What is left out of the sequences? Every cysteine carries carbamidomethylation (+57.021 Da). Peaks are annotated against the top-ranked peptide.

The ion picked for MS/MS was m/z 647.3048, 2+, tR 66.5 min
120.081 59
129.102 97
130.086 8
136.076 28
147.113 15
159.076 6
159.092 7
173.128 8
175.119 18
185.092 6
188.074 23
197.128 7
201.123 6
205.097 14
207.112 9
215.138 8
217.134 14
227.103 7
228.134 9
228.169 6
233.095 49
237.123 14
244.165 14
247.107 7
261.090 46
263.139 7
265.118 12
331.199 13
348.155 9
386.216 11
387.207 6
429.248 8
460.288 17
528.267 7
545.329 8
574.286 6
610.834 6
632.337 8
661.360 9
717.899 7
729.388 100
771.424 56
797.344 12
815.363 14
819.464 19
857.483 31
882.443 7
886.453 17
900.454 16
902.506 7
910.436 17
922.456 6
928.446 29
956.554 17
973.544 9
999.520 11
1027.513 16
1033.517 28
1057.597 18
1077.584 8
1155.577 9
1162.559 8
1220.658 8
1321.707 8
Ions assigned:
m/z 147.113: y1+
m/z 244.165: y2+
m/z 331.199: y3+
m/z 545.329: y5+
m/z 771.424: y7+
m/z 386.216: y7++
m/z 886.453: y8+
m/z 1033.517: y9+
m/z 1162.559: y10+
m/z 261.090: b2+
m/z 129.102: y1-H2O+
m/z 130.086: y1-NH3+
m/z 233.095: a2+
m/z 528.267: PETLS internal
m/z 120.081: imm(F)
Sequences that fit:
* MEFDPETLSPK | 99%
Mods: none | Molecular formula: C57H88N12O20S | Share of listed intensity explained: 40% | Source protein: Endonuclease MutS2 (mutS2, H9UAQ2) | Protein's organism: Fervidobacterium pennivorans | Neutral mass: 1292.595 Da | Termini: one end was not made by the enzyme

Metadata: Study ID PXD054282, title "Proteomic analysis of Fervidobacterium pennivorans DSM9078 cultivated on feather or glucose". Derived from Fervidobacterium pennivorans DSM 9078. Sample details: strain: DSM 9078; genome: CP003260. Digestion was done with trypsin. The mass spectrometer was Orbitrap Exploris 480.